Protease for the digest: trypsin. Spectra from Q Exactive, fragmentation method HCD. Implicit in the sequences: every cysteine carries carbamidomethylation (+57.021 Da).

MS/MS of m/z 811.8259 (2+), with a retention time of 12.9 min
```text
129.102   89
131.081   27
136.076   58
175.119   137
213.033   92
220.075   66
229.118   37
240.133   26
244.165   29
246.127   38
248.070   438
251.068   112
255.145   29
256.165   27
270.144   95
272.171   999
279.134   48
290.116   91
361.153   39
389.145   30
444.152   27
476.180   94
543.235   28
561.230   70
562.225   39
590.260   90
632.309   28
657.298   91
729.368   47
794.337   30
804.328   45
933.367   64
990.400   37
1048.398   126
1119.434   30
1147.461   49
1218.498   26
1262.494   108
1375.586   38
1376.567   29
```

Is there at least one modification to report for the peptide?
The answer is no.

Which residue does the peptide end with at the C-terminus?
The residue is arginine (R).

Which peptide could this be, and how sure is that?
SCIDVDECQEDPR [99%]

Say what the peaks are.
y1 (175.119) | a2 (220.075) | internal ID (229.118) | b2 (248.070) | y2-NH3 (255.145) | y2 (272.171) | b3 (361.153) | internal CID (389.145) | b4 (476.180) | y6 (804.328) | y7 (933.367) | y8 (1048.398) | y9 (1147.461) | y10 (1262.494) | y11 (1375.586)